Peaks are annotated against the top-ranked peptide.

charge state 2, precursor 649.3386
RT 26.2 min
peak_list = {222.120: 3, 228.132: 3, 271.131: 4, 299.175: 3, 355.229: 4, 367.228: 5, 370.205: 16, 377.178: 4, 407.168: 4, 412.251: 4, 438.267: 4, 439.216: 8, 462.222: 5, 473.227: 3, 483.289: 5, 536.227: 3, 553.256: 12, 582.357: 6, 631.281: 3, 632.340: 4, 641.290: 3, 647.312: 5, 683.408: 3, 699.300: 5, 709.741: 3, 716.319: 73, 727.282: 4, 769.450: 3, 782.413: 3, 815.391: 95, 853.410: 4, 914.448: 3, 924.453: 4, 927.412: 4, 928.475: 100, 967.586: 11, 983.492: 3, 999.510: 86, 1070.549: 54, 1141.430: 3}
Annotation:
228.132,b3
299.175,b4
355.229,int(VAAI)
370.205,b5
377.178,int(VYN)
439.216,y3
483.289,b6
536.227,y4-NH3
553.256,y4
582.357,b7
699.300,y5-NH3
716.319,y5
815.391,y6
928.475,y7
999.510,y8
1070.549,y9
Potential peptides:
1) GAVAAIVYNYEK, 0.99
Modified residues: none
Chemical formula: C60H92N14O18
Theoretical neutral mass: 1296.6714 Da
Precursor mass error: -6.7 ppm
Intensity explained: 84%
Bond coverage: 7 of 11
Organism: Periconia digitata
Neutral mass: 1296.663 Da
Stretches of unproven order: G1-V3, Y10-K12

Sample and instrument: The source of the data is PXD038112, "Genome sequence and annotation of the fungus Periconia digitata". The sample was obtained from Periconia digitata. Recorded for this sample: strain: Y3 (CNCM I-4278); material: mycelium. Proteins were subjected to digestion with trypsin. Tandem mass spectra were obtained on timsTOF Pro.